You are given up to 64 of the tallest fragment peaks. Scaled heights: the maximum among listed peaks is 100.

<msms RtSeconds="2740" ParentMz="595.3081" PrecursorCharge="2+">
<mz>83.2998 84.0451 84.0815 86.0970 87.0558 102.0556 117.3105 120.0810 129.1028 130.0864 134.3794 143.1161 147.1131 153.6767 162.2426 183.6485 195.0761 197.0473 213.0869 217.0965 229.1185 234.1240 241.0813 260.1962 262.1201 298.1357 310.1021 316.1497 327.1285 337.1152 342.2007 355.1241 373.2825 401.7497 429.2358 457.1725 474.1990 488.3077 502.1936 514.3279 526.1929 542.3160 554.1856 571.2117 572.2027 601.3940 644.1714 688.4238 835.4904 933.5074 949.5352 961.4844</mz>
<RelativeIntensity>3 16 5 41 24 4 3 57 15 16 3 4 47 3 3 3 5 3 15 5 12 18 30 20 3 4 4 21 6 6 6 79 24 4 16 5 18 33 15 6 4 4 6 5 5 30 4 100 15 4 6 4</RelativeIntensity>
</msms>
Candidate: (pyro)-QENFSLDLLK
Conf.: 99%
Competing matches: none in contention
Bond coverage: 8 of 9 | Source protein: Large ribosomal subunit protein mL44 (MRPL44, Q9H9J2) | Organism: Homo sapiens | Neutral mass: 1188.602 Da | Order taken from the database: Q1-E2
Annotated peaks:
147.1131 y1+
260.1962 y2+
373.2825 y3+
488.3077 y4+
601.3940 y5+
688.4238 y6+
835.4904 y7+
949.5352 y8+
241.0813 b2+
355.1241 b3+
502.1936 b4+
129.1028 y1-H2O+
130.0864 y1-NH3+
337.1152 b3-H2O+
571.2117 b5-H2O+
572.2027 b5-NH3+
84.0451 a1+
213.0869 a2+
327.1285 a3+
474.1990 a4+
229.1185 internal-LD
234.1240 internal-NF-CO
262.1201 internal-NF
316.1497 internal-SLD
342.2007 internal-LDL
429.2358 internal-SLDL
84.0815 Imm-K-NH3
86.0970 Imm-L/I
87.0558 Imm-N
102.0556 Imm-E
120.0810 Imm-F

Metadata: Derived from Homo sapiens. Sample details: run type: fraction series; strain: Hep3B; material: cells; health: hepatocellular carcinoma; method: Q Exactive, data-dependent LC-MS/MS; fraction: fraction 7. Fragmentation used: HCD.